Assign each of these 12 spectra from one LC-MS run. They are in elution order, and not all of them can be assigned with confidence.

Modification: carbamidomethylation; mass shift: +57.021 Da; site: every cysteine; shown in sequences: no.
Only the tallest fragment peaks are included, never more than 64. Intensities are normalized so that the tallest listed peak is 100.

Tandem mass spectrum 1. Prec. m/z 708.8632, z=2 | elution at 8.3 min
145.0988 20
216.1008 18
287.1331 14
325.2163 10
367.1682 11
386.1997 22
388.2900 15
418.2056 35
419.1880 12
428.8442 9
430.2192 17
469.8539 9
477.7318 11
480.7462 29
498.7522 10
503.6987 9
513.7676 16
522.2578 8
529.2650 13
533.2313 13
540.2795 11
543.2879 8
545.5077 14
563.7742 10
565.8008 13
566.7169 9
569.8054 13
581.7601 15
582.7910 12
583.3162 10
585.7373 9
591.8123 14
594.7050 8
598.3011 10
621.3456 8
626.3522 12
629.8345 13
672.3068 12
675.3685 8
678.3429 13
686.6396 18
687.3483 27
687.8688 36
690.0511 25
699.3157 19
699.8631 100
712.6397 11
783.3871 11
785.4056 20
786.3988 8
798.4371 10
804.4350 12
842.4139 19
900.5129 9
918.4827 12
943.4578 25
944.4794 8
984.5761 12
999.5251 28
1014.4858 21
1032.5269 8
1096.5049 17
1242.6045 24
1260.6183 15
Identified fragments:
418.2056 → y_3
533.2313 → y_4
430.2192 → y_7++
480.7462 → y_8++
565.8008 → y_10++
629.8345 → y_11++
287.1331 → b_3
386.1997 → b_4
999.5251 → b_10
1242.6045 → b_12
672.3068 → y_5-NH3
785.4056 → y_6-NH3
842.4139 → y_7-NH3
943.4578 → y_8-NH3
1014.4858 → y_9-NH3
540.2795 → b_6-H2O
699.8631 → parent-H2O++
Likeliest peptide: ASQVATGIRDNER (99%)
Formula: C56H97N21O22
Matched intensity: 41%
Observed mass: 1415.712 Da

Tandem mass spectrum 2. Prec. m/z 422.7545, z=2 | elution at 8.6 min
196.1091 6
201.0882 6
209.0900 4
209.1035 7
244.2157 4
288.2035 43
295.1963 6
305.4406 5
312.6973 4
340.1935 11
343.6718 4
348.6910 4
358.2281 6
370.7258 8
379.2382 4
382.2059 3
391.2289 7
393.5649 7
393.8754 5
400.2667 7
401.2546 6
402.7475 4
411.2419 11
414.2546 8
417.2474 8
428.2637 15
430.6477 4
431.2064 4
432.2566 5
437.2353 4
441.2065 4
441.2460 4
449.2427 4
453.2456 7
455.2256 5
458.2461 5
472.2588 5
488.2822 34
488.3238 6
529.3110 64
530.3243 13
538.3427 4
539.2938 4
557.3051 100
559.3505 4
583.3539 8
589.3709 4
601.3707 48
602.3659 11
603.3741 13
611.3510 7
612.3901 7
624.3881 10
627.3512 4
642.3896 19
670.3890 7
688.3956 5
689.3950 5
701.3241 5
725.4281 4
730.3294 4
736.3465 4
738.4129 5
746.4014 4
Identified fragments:
288.2035 → y_2
417.2474 → y_3
488.2822 → y_4
601.3707 → y_5
379.2382 → y_6++
428.2637 → b_4
557.3051 → b_5
670.3890 → b_6
583.3539 → y_5-H2O
370.7258 → y_6-NH3++
539.2938 → b_5-H2O
400.2667 → a_4
529.3110 → a_5
642.3896 → a_6
201.0882 → internal AE
Likeliest peptide: SRLAELR (99%)
Formula: C35H65N13O11
Matched intensity: 57%
Observed mass: 843.494 Da

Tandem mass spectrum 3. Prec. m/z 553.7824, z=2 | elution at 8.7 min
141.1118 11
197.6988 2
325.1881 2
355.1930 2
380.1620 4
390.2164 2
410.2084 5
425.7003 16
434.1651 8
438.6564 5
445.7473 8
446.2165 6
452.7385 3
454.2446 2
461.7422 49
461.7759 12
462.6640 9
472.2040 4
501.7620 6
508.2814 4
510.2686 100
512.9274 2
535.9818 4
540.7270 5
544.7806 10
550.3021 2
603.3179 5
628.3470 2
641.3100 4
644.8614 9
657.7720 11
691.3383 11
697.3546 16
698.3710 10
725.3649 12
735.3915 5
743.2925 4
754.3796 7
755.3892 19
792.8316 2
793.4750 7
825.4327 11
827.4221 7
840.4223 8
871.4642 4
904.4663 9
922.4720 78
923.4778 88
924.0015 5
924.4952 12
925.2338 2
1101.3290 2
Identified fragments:
697.3546 → y_7
754.3796 → y_8
825.4327 → y_9
922.4720 → y_10
461.7422 → y_10++
510.2686 → y_11++
410.2084 → b_5
904.4663 → y_10-H2O
452.7385 → y_10-H2O++
501.7620 → y_11-NH3++
544.7806 → parent-H2O++
923.4778 → y_10 isotope
Likeliest peptide: SPPAGPARPGAE (90%)
Formula: C47H75N15O16
Matched intensity: 60%
Protein: Renin binding protein (RENBP, A0AC11CIR3)
Taxon: Ovis aries
Observed mass: 1105.550 Da

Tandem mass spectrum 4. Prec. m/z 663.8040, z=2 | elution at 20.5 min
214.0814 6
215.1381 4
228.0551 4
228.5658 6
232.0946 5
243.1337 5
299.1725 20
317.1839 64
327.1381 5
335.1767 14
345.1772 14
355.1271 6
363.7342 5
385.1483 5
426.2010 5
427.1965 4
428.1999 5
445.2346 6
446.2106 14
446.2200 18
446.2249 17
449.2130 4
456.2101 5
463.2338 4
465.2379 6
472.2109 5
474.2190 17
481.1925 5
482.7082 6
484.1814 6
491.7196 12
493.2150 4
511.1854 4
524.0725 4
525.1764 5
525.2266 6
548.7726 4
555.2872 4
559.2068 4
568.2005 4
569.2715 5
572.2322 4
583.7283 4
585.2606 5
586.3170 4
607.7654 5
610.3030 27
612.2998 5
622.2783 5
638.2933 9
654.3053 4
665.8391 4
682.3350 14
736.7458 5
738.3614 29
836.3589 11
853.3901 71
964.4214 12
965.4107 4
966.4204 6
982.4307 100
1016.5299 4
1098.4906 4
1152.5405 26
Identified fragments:
638.2933 → y_5
853.3901 → y_8
427.1965 → y_8++
982.4307 → y_9
491.7196 → y_9++
232.0946 → b_3
345.1772 → b_4
474.2190 → b_5
836.3589 → y_8-NH3
964.4214 → y_9-H2O
965.4107 → y_9-NH3
482.7082 → y_9-H2O++
214.0814 → b_3-H2O
456.2101 → b_5-H2O
317.1839 → a_4
446.2249 → a_5
Likeliest peptide: GSSLESGAHPNDR (90%)
Formula: C52H83N19O22
Matched intensity: 50%
Observed mass: 1325.593 Da

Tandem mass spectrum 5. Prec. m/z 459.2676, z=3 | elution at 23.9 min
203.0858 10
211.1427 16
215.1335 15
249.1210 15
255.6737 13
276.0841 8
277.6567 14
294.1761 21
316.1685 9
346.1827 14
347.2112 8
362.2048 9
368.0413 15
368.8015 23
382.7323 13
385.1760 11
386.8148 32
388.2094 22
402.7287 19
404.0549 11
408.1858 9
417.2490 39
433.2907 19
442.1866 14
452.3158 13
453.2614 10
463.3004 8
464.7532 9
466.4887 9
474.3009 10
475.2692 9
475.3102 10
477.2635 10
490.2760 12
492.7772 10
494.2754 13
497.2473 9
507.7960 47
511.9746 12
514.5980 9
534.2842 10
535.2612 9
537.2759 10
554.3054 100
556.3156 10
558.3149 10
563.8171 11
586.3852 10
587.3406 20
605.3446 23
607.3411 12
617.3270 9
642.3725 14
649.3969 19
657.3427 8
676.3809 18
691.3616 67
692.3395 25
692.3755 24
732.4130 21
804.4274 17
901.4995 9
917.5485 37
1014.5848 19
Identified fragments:
417.2490 → y_3
554.3054 → y_4
277.6567 → y_4++
691.3616 → y_5
346.1827 → y_5++
402.7287 → y_6++
917.5485 → y_7
1014.5848 → y_8
507.7960 → y_8++
558.3149 → y_9++
362.2048 → b_3
537.2759 → y_4-NH3
453.2614 → parent-H2O+++
388.2094 → internal LHH
Likeliest peptide: IFTPLLHHIER (99%)
Formula: C65H102N18O15
Matched intensity: 38%
Observed mass: 1374.781 Da

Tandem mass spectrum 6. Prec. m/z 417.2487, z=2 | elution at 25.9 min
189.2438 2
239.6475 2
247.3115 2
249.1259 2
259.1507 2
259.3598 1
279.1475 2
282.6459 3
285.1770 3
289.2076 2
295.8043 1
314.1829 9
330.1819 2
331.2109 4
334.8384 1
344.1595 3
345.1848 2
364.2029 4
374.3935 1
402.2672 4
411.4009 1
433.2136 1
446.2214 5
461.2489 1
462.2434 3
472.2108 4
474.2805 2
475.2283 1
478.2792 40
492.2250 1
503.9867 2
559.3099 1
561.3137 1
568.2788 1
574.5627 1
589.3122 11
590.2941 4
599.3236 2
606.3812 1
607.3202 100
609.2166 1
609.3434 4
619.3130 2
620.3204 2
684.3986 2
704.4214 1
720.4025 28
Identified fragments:
331.2109 → y_3
478.2792 → y_4
607.3202 → y_5
720.4025 → y_6
314.1829 → y_3-NH3
461.2489 → y_4-NH3
589.3122 → y_5-H2O
590.2941 → y_5-NH3
Likeliest peptide: ILEFVGR (99%)
Formula: C39H64N10O10
Matched intensity: 72%
Observed mass: 832.483 Da

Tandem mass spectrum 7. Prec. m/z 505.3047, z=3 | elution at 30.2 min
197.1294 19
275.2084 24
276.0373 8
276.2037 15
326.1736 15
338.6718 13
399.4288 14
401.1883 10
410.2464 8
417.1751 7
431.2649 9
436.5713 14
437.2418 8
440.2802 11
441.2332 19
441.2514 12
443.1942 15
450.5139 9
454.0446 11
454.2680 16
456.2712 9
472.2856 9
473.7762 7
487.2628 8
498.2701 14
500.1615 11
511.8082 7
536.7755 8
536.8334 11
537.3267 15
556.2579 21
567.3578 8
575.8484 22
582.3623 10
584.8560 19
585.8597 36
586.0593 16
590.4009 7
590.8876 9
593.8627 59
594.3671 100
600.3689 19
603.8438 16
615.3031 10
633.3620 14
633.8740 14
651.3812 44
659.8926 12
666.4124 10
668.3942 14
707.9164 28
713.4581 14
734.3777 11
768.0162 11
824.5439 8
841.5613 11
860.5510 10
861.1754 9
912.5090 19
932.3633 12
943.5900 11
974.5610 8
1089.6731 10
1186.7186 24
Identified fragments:
275.2084 → y_2
600.3689 → y_5
841.5613 → y_7
1089.6731 → y_9
1186.7186 → y_10
593.8627 → y_10++
651.3812 → y_11++
707.9164 → y_12++
472.2856 → y_12+++
582.3623 → y_5-H2O
536.8334 → y_9-NH3++
584.8560 → y_10-H2O++
326.1736 → internal LDP
454.2680 → internal KPLD
Likeliest peptide: VLDPFTIKPLDKK (98%)
Formula: C72H120N16O19
Matched intensity: 30%
Observed mass: 1512.892 Da

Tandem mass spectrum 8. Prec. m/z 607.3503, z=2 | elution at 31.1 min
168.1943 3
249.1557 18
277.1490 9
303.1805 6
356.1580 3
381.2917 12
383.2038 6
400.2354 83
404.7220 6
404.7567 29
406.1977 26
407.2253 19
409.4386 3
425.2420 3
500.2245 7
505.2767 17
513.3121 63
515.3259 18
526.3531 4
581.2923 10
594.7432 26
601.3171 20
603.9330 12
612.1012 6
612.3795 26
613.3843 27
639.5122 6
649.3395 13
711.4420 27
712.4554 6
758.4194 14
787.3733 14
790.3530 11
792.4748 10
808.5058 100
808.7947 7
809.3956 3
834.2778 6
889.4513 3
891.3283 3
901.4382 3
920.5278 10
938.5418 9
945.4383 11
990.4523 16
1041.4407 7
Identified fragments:
303.1805 → y_3
400.2354 → y_4
513.3121 → y_5
612.3795 → y_6
711.4420 → y_7
808.5058 → y_8
404.7567 → y_8++
406.1977 → b_3
383.2038 → y_4-NH3
920.5278 → y_9-NH3
249.1557 → a_2
425.2420 → internal EPVV
Likeliest peptide: LYEPVVIPAGR (99%)
Formula: C57H92N14O15
Matched intensity: 54%
Observed mass: 1212.686 Da

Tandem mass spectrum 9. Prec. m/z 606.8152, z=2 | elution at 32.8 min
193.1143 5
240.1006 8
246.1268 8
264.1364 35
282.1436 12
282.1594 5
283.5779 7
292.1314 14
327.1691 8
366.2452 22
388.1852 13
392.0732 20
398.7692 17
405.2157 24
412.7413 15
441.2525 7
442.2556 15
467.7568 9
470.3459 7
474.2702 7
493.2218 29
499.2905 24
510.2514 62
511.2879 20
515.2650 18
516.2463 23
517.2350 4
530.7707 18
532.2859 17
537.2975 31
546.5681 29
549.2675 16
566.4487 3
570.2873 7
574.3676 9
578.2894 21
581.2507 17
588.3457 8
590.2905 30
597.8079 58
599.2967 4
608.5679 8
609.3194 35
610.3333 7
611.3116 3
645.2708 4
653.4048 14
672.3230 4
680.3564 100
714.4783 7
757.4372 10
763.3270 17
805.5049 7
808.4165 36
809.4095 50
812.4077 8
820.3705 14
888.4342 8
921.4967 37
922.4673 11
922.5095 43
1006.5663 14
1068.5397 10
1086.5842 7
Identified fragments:
510.2514 → y_4
609.3194 → y_5
680.3564 → y_6
808.4165 → y_7
921.4967 → y_8
292.1314 → b_2
405.2157 → b_3
493.2218 → y_4-NH3
388.1852 → b_3-NH3
515.2650 → b_4-H2O
516.2463 → b_4-NH3
264.1364 → a_2
597.8079 → parent-H2O++
Likeliest peptide: QYLQAVGMFR (99%)
Formula: C55H85N15O14S
Matched intensity: 42%
Observed mass: 1211.616 Da

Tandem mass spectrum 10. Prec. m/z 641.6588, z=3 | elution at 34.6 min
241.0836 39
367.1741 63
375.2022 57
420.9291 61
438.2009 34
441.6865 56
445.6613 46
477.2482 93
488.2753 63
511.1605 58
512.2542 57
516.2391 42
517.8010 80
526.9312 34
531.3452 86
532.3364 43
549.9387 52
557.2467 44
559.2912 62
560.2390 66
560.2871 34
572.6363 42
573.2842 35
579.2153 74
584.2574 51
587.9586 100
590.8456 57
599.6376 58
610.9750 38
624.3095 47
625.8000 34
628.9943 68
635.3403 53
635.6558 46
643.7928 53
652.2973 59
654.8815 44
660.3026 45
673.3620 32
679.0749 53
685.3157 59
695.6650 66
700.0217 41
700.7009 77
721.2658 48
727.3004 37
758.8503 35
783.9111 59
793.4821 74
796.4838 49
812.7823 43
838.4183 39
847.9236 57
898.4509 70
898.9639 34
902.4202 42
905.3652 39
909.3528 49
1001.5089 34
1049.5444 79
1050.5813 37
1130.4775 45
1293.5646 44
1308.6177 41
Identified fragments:
531.3452 → y_5
793.4821 → y_7
1050.5813 → y_10
1130.4775 → b_11
1293.5646 → b_12
488.2753 → y_9-H2O++
838.4183 → y_15-H2O++
727.3004 → b_7-H2O
557.2467 → b_11-NH3++
635.6558 → parent-H2O+++
Likeliest peptide: GATQEEEKGAEYVASILK (60%)
Observed mass: 1921.955 Da

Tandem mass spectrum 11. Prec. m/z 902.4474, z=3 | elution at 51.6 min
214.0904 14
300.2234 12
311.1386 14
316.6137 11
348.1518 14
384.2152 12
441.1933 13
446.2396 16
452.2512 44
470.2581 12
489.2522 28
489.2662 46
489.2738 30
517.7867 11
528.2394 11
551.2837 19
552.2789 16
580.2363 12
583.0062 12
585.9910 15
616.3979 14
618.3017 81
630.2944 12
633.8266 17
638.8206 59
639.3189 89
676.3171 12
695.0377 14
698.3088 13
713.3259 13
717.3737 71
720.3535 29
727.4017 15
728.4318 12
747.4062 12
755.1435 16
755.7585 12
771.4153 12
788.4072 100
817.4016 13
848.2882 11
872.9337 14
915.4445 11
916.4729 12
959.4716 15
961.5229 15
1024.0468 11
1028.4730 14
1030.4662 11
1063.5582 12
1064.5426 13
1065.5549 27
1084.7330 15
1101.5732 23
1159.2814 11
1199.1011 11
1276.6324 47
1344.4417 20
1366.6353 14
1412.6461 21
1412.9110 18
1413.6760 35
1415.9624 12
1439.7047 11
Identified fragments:
489.2522 → y_3
618.3017 → y_4
717.3737 → y_5
788.4072 → y_6
1064.5426 → y_8
1276.6324 → y_10
638.8206 → y_10++
1439.7047 → y_11
720.3535 → y_11++
872.9337 → y_14++
470.2581 → b_5-H2O
1101.5732 → b_11-H2O
639.3189 → y_10++ isotope
Likeliest peptide: STLSVTCLVTGFYPDYIAVEWQR (90%)
Formula: C124H185N29O37S
Matched intensity: 42%
Observed mass: 2704.320 Da

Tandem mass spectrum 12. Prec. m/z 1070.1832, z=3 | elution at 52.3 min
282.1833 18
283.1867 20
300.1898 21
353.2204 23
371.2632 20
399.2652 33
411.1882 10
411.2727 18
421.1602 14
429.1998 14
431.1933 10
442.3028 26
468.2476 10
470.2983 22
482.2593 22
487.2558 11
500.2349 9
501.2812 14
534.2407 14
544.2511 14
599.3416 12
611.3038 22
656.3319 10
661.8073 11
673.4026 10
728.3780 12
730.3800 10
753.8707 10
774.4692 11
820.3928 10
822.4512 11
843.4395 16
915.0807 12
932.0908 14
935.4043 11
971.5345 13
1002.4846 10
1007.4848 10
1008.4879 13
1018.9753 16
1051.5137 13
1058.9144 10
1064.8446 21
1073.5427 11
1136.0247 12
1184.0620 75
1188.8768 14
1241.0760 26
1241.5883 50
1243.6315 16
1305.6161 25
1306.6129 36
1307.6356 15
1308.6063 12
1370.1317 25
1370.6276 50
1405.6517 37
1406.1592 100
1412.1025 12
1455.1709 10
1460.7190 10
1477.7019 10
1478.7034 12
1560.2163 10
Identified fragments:
971.5345 → y_9
1184.0620 → y_21++
1241.0760 → y_22++
1305.6161 → y_23++
1370.1317 → y_24++
1405.6517 → y_25++
1455.1709 → y_26++
300.1898 → b_3
399.2652 → b_4
470.2983 → b_5
599.3416 → b_6
728.3780 → b_7
282.1833 → b_3-H2O
371.2632 → a_4
442.3028 → a_5
421.1602 → internal SMAM
429.1998 → internal VAEE
534.2407 → internal PFSMA
1241.5883 → y_22++ isotope
1370.6276 → y_24++ isotope
1406.1592 → y_25++ isotope
Likeliest peptide: VSLVAEENPFSMAMLLSEECFILDHGAAK (90%)
Formula: C141H222N34O45S3
Matched intensity: 52%
Observed mass: 3207.528 Da

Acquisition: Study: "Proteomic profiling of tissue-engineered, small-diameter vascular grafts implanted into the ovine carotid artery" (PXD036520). Species sampled: Ovis aries. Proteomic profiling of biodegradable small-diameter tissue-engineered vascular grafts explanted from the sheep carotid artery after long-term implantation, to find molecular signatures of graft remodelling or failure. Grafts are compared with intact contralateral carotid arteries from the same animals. The enzyme used for digestion was trypsin. The measurements were made on timsTOF Pro.